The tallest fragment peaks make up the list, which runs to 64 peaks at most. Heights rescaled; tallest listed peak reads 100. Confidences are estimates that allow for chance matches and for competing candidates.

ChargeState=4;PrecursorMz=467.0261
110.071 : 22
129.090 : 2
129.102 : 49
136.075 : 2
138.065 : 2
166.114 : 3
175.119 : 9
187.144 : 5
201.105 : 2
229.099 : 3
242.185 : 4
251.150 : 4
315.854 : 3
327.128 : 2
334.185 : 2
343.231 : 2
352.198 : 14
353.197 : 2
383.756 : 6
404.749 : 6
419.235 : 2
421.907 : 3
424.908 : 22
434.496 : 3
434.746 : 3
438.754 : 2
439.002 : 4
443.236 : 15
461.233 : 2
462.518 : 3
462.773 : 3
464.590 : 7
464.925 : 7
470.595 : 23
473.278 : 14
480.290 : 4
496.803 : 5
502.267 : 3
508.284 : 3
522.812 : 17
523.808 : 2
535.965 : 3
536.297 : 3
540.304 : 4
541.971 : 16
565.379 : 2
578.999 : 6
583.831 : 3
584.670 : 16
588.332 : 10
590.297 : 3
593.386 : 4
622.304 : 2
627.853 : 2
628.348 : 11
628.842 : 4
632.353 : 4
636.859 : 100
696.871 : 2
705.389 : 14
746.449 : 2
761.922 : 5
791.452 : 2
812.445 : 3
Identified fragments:
| m/z | ion |
|---|---|
| 175.119 | y1 +R |
| 166.114 | y2^2+ +R |
| 404.749 | y7^2+ |
| 473.278 | y8^2+ +H |
| 315.854 | y8^3+ |
| 522.812 | y9^2+ +V |
| 588.332 | y10^2+ +M |
| 636.859 | y11^2+ +P |
| 424.908 | y11^3+ |
| 705.389 | y12^2+ +H |
| 470.595 | y12^3+ |
| 761.922 | y13^2+ +L |
| 508.284 | y13^3+ |
| 541.971 | y14^3+ +T |
| 584.670 | y15^3+ +K |
| 438.754 | y15^4+ |
| 242.185 | b2 +LK |
| 343.231 | b3 +T |
| 628.348 | y11-NH3^2+ |
| 696.871 | y12-NH3^2+ |
| 462.518 | p-H2O^4+ |
| 462.773 | p-NH3^4+ |
| 201.105 | internal PM-CO |
| 229.099 | internal PM |
| 251.150 | internal LH |
| 334.185 | internal TLH-H2O |
| 352.198 | internal TLH |
| 480.290 | internal KTLH |
| 110.071 | imm H |
Sequences that fit:
1) LKTLHPMVHGGLLHRR, 99%
Mass error: +1.2 ppm
Share of listed intensity explained: 66%
Order taken from the database: G10-H14

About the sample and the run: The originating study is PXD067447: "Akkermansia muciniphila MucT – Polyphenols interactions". The origin of the sample is Akkermansia muciniphila ATCC BAA-835. Sample details: strain: MucT (ATCC BAA-835); material: cells; medium: basal medium; treatment: vehicle control; time: 12 h. Digestion: trypsin. Fragmentation: HCD; instrument: Orbitrap Exploris 480.